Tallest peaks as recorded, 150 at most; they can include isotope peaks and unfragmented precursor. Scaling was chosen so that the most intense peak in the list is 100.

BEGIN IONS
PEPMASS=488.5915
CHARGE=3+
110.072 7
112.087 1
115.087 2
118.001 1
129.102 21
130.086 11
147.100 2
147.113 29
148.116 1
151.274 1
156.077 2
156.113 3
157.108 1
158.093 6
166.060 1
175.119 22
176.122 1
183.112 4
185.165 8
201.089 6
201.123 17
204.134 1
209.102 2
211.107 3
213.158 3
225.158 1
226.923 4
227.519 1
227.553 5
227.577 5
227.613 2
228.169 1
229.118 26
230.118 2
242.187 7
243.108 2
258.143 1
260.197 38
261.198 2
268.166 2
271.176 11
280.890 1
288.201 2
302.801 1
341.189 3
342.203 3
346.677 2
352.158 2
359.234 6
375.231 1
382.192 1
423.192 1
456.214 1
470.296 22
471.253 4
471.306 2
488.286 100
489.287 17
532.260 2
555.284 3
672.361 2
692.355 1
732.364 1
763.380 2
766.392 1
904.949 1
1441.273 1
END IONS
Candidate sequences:
- RNMSVIAHVDHGK | 0.99
Modified residues: none
Calculated monoisotopic mass: 1462.7463 Da
Intensity explained: 19%
Backbone bonds with an ion: 7 of 12
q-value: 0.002
Source protein: Elongation factor 2 (EEF2, P13639)
Location: 20-32
Taxon: Homo sapiens
Termini: one end was not made by the enzyme
Assigned peaks: y1 +K 147.113, y2 +G 204.134, y3 +H 341.189, y4 +D 456.214, y5 +V 555.284, y6 +H 692.355, y6++ 346.677, y7 +A 763.380, y7++ 382.192, y1-H2O 129.102, y1-NH3 130.086, imm(H) 110.072, imm(R-NH3) 112.087, y1 13C 148.116

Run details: Origin (species): Homo sapiens. Sample details: strain: HEK293T; material: whole-cell lysate; extract: none (whole-cell digest); pool: Control-PEROXO and HA-PEROXO cells combined, high pH fractionated. Protease: trypsin. Source instrument: Q Exactive HF-X.